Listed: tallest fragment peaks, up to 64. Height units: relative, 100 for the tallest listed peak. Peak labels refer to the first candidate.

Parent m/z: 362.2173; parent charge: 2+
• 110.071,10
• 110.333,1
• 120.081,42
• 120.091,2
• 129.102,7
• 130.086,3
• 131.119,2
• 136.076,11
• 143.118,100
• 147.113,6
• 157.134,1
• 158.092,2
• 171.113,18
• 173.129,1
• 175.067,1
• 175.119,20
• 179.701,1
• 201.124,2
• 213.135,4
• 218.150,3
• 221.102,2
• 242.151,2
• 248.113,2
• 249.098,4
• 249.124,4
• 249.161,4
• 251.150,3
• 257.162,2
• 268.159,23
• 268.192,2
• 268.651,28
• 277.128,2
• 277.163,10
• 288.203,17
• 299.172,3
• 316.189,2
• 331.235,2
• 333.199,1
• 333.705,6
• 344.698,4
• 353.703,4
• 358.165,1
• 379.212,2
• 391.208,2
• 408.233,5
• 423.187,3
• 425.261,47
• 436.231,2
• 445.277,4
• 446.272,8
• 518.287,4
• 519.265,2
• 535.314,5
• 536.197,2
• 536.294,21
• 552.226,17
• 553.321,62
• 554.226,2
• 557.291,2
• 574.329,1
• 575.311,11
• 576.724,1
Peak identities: [(175.119, "y1+"), (288.203, "y2+"), (425.261, "y3+"), (553.321, "y5+"), (277.163, "y5++"), (171.113, "b2+"), (242.151, "b3+"), (299.172, "b4+"), (436.231, "b5+"), (158.092, "y1-NH3+"), (408.233, "y3-NH3+"), (536.294, "y5-NH3+"), (268.651, "y5-NH3++"), (143.118, "a2+"), (353.703, "precursor-NH3++"), (251.150, "int HL"), (379.212, "int AGHL"), (110.071, "imm(H)")]
Likeliest peptide: LGAGHLR - medium; alternatively GLAGHLR - very low
The order of two neighbouring residues is in doubt.

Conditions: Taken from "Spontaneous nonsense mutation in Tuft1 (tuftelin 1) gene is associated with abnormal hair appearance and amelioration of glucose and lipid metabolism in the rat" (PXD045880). The sample under study is from Rattus norvegicus. Sample details: strain: BXH6 recombinant inbred; material: liver; genotype: Tuft1 nonsense mutant. Digested with trypsin. These are HCD spectra acquired on Orbitrap Exploris 480.